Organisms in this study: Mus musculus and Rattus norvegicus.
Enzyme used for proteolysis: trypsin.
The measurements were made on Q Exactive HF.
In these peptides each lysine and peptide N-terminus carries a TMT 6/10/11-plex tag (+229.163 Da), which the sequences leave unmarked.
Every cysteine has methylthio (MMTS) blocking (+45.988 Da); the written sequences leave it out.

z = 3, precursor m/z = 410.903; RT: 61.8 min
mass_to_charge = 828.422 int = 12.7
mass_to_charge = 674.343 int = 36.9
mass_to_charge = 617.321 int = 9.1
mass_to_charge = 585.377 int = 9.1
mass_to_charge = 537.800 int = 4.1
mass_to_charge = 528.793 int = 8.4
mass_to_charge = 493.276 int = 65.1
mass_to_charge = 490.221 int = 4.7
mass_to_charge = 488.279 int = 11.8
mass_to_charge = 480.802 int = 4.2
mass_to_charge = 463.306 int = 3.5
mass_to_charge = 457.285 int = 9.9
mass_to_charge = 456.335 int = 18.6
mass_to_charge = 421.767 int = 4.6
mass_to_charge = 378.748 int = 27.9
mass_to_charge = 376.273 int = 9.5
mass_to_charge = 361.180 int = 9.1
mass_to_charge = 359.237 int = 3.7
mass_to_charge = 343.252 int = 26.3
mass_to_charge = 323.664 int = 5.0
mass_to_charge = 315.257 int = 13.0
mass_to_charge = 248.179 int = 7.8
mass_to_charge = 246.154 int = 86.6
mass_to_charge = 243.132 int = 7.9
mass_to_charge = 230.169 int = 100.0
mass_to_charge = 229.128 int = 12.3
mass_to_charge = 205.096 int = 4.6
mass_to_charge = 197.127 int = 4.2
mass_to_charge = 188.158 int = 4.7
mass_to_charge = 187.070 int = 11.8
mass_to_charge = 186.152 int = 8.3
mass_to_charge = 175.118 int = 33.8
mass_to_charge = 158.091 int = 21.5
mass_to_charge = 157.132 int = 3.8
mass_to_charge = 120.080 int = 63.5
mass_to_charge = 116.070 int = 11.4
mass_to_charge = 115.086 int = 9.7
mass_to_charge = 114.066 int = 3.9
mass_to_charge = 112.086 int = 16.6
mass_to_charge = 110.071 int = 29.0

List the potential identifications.
ILEREDAR
Assignment confidence: 99%
Lower-ranked matches: none close

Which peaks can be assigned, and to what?
mz,ion
112.09,imm. R-NH3
158.09,y(1)-NH3
175.12,y(1)
187.07,int. DA
229.13,y(2)-NH3
230.17,intact tag
243.13,int. LE
246.15,y(2)
315.26,a(1)
323.66,y(5)++
343.25,b(1)
361.18,y(3)
456.34,b(2)
490.22,y(4)
493.28,b(6)++
528.79,b(7)++
585.38,b(3)

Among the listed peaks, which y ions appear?
y1, y2, y3, y4 and y5.